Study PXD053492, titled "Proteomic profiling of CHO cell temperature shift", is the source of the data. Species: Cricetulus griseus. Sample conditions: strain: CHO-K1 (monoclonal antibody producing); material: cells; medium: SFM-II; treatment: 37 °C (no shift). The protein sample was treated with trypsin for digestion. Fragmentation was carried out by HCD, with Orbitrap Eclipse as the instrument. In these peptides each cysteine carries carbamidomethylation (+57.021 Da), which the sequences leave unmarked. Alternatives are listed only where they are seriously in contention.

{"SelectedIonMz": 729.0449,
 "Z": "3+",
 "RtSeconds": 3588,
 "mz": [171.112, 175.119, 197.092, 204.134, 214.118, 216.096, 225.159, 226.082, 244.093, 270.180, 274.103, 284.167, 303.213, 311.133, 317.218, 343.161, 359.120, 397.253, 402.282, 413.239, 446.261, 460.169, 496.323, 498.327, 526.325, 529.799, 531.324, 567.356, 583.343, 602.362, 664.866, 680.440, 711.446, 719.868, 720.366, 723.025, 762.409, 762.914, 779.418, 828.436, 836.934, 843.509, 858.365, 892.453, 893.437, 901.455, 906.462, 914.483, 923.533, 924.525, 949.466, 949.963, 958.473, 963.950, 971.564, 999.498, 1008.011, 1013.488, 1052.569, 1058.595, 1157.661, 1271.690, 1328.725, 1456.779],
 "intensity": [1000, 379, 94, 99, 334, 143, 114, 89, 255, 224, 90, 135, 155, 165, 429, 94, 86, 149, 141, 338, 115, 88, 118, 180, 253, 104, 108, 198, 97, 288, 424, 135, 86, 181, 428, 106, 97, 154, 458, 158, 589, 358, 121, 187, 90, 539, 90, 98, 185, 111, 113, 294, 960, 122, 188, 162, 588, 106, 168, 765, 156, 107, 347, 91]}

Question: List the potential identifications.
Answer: AVVNEDTQGNVSQLQAEVKR, almost certain, 99%

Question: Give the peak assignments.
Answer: 175.119 -> y1; 303.213 -> y2; 402.282 -> y3; 531.324 -> y4; 602.362 -> y5; 843.509 -> y7; 971.564 -> y8; 1058.595 -> y9; 529.799 -> y9++; 1157.661 -> y10; 1328.725 -> y12; 664.866 -> y12++; 1456.779 -> y13; 779.418 -> y14++; 836.934 -> y15++; 901.455 -> y16++; 958.473 -> y17++; 1008.011 -> y18++; 171.112 -> b2; 270.180 -> b3; 892.453 -> y16-H2O++; 949.466 -> y17-H2O++; 949.963 -> y17-NH3++; 999.498 -> y18-NH3++; 214.118 -> internal-VN; 216.096 -> internal-SQ; 226.082 -> internal-NE-H2O; 244.093 -> internal-NE; 343.161 -> internal-VNE; 359.120 -> internal-NED; 460.169 -> internal-NEDT